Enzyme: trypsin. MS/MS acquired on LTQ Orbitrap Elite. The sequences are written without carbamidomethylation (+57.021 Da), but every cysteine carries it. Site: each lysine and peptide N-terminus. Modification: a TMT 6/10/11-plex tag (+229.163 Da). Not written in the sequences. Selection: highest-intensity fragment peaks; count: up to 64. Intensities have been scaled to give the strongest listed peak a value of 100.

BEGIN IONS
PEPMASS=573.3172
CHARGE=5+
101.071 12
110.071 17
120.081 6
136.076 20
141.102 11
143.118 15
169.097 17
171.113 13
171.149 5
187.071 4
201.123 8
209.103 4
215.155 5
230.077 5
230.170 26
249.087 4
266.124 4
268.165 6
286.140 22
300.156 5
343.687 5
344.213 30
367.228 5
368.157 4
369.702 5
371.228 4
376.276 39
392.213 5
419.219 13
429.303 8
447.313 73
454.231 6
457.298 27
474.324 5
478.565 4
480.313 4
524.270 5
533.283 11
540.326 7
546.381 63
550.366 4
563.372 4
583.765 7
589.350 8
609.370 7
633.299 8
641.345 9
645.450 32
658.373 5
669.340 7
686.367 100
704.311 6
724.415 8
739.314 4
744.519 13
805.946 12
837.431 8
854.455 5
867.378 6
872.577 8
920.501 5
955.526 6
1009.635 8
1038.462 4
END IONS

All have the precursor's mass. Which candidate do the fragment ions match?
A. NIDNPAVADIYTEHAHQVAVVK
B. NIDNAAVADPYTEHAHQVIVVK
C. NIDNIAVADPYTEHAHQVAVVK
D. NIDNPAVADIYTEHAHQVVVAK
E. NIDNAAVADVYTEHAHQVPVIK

NIDNPAVADIYTEHAHQVVVAK (D).

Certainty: 99%
Ions assigned: 101.071 Q immonium, 110.071 H immonium, 136.076 Y immonium, 141.102 internal-PA-CO, 143.118 internal-AV-CO, 169.097 internal-PA, 171.113 internal-AV, 187.071 internal-AD, 209.103 internal-HA, 230.077 internal-DN, 230.170 intact tag, 266.124 internal-HQ, 268.165 internal-PAV, 286.140 internal-VAD, 300.156 internal-ADI, 344.213 b1, 368.157 internal-TEH, 376.276 y1, 429.303 a2, 447.313 y2, 454.231 internal-PAVAD, 457.298 b2, 546.381 y3, 609.370 y9^2, 645.450 y4, 658.373 a4, 669.340 b4-NH3, 686.367 b4, 724.415 y11^2, 744.519 y5, 805.946 y12^2, 837.431 b6-NH3, 854.455 b6, 872.577 y6, 955.526 y15^2, 1009.635 y7